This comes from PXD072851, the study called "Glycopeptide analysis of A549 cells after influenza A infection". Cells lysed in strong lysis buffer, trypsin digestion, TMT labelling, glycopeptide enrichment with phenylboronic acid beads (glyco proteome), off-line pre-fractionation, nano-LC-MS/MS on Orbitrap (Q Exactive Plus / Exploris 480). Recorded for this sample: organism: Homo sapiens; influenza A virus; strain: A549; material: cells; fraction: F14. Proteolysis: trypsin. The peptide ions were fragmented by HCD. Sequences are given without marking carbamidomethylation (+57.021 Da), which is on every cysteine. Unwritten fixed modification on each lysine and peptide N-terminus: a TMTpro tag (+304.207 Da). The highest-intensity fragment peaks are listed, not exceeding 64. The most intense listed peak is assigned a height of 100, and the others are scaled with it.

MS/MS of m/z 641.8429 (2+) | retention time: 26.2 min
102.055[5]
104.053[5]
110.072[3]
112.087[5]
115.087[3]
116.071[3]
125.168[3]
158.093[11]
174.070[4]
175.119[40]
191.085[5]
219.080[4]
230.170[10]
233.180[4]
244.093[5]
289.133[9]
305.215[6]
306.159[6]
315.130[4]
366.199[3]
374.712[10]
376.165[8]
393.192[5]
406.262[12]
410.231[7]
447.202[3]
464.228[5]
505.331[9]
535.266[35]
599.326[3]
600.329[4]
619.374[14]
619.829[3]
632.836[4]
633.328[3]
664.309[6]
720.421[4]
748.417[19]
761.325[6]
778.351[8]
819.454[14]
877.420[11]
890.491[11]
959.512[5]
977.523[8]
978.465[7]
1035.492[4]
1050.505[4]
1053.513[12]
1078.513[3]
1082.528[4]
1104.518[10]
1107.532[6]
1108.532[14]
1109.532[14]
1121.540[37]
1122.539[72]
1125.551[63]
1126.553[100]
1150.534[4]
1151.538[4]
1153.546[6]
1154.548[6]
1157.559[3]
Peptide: TVNEAASMR
Confidence: confident
Alternative assignments: none found
PTMs: only the fixed ones | Chemical formula: C46[13C]7H92N14[15N]2O18S | Calculated mass: 1281.6672 Da | Intensity explained: 38% | Cleavages seen: 8 of 8 | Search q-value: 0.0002
Matched peaks:
  102.055 Imm-E
  104.053 Imm-M
  112.087 Imm-R-NH3
  158.093 y(1)-NH3
  175.119 y(1)
  289.133 y(2)-NH3
  305.215 cleaved tag
  306.159 y(2)
  315.130 internal-NEA
  376.165 y(3)-NH3
  393.192 y(3)
  406.262 b(1)
  447.202 y(4)-NH3
  464.228 y(4)
  505.331 b(2)
  535.266 y(5)
  619.374 b(3)
  632.836 precursor-H2O++
  633.328 precursor-NH3++
  664.309 y(6)
  720.421 a(4)
  748.417 b(4)
  761.325 y(7)-NH3
  778.351 y(7)
  819.454 b(5)
  877.420 y(8)
  890.491 b(6)
  959.512 b(7)-H2O
  977.523 b(7)